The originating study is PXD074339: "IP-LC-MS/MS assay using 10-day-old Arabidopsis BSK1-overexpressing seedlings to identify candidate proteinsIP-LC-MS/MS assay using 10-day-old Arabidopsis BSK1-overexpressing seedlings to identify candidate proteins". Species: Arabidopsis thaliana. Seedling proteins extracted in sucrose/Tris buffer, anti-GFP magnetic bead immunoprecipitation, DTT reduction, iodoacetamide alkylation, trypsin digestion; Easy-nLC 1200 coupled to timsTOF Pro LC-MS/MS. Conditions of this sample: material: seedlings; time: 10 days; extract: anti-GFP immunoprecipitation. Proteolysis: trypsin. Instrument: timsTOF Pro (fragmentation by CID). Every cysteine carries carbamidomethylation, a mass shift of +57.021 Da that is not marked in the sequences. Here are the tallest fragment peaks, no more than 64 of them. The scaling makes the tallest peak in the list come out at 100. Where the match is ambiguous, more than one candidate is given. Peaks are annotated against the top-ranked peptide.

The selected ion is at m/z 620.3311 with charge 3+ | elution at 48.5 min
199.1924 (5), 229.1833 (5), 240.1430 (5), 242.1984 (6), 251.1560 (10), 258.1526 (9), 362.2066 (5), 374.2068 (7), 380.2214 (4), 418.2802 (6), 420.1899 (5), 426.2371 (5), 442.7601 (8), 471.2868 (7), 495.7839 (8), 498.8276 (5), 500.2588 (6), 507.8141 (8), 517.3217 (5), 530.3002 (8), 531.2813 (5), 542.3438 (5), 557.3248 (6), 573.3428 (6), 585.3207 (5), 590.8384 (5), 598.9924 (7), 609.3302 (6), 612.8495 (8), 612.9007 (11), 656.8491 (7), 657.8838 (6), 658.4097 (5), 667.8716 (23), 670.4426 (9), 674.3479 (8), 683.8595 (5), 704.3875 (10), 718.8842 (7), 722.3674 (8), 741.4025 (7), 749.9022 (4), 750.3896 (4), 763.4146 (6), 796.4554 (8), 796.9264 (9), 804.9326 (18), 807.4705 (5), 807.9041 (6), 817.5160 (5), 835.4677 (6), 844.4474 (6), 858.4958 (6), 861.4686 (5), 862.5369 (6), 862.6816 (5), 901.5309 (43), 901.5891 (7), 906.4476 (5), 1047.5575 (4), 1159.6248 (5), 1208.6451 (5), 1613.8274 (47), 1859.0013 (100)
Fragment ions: {"y14(2+)": 804.9326, "y15(2+) +L": 861.4686, "b11(2+)": 656.8491, "b14 +ETA": 1613.8274}
Proposed sequence: HLQFPSFADRLETAVK
Confidence: strong, 90%
Calculated mass: 1857.9737 Da; Precursor error: -1.2 ppm; Intensity explained: 13%; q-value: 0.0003; Precursor neutral mass: 1857.971 Da